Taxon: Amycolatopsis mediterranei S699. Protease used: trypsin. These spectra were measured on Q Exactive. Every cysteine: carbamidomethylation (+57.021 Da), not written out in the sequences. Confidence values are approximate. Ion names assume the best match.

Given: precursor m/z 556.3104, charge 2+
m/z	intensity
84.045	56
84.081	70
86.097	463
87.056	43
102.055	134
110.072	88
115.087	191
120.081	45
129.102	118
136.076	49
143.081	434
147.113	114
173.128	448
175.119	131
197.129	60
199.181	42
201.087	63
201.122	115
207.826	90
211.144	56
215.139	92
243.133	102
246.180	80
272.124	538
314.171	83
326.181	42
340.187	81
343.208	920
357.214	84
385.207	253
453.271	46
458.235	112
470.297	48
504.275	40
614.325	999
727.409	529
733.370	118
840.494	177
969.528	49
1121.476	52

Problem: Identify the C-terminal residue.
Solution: Arginine, symbol R.

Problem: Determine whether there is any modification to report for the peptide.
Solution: Modifications to report: none.

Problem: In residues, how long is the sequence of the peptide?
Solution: Length: 11 residues.

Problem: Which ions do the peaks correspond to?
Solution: y1 175.119; y3 343.208; y4 458.235; y6 614.325; y7 727.409; y8 840.494; y9 969.528; b2 143.081; b3 272.124; b4 385.207; y3-NH3 326.181; a2 115.087; a4 357.214; internal-AE 201.087; internal-EL-CO 215.139; internal-EL 243.133; internal-AEL 314.171; E-H2O immonium 84.045; L/I immonium 86.097; E immonium 102.055

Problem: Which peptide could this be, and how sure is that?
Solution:
* AAELLGVDPAR: 99%

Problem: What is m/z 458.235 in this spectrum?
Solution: For m/z 458.235, the assignment is y4: the last 4 residues (DPAR), charge 1+.

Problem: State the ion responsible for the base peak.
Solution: m/z 614.325, ion y6, the last 6 residues (GVDPAR), charge 1+.

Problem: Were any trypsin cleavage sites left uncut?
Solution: Zero missed sites.